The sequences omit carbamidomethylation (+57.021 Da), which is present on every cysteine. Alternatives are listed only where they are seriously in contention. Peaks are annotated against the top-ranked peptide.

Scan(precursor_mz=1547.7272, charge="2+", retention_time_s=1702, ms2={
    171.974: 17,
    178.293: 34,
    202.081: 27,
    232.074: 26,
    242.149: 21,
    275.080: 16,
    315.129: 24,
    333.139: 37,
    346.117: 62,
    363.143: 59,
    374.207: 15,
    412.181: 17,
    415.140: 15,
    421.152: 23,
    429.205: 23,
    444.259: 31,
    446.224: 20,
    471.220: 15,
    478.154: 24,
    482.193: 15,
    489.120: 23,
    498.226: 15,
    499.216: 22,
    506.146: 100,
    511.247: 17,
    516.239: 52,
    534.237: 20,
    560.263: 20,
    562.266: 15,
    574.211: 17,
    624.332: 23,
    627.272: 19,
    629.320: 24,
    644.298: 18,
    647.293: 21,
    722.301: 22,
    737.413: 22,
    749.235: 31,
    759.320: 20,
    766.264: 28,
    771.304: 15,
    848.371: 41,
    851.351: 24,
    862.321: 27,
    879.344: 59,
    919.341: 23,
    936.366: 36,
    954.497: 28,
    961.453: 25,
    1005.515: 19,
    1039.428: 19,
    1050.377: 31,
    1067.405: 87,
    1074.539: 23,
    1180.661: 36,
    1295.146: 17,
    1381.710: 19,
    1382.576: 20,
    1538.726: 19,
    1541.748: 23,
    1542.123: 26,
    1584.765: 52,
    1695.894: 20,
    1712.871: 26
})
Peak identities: [(333.139, "y3"), (446.224, "y4"), (560.263, "y5"), (647.293, "y6"), (848.371, "y8"), (961.453, "y9"), (1074.539, "y10"), (1584.765, "y15"), (1712.871, "y16"), (1295.146, "y24^2"), (232.074, "b2"), (346.117, "b3"), (506.146, "b4"), (766.264, "b6"), (879.344, "b7"), (936.366, "b8"), (1067.405, "b9"), (1382.576, "b12"), (315.129, "y3-H2O"), (1005.515, "y19-H2O^2"), (489.120, "b4-NH3"), (749.235, "b6-NH3"), (862.321, "b7-NH3"), (919.341, "b8-NH3"), (1050.377, "b9-NH3"), (478.154, "a4"), (851.351, "a7"), (1538.726, "p-H2O^2"), (202.081, "int SN"), (242.149, "int LQ"), (275.080, "int NC"), (374.207, "int PYL"), (412.181, "int PGEQ"), (421.152, "int CPY"), (429.205, "int NSNL"), (444.259, "int PAFK"), (471.220, "int NLQD"), (511.247, "int PGEQV"), (534.237, "int CPYL"), (562.266, "int PYLGM"), (624.332, "int PGEQVL")]
Candidates: {"CANCPYLGMPAFKPGEQVLLSNSNLQDA": "very strong"}
Share of listed intensity explained: 68%
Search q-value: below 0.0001
Source protein: Anamorsin (Ciapin1, Q8WTY4)
Precursor neutral mass: 3093.440 Da
Order not fixed by the main ion series: C1-A2, P5-Y6, P10-F12, P14-V18, S21-N22, Q26-A28

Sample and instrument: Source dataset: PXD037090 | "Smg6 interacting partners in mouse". The sample material stems from Mus musculus. The sample: material: chromatoid body from testis; genotype: Smg6 germ-cell conditional knockout (Ngn3-Cre); extract: DDX4 immunoprecipitation (chromatoid body isolation). Digest: trypsin. For these measurements the instrument was LTQ Orbitrap Elite and fragmentation was done by HCD.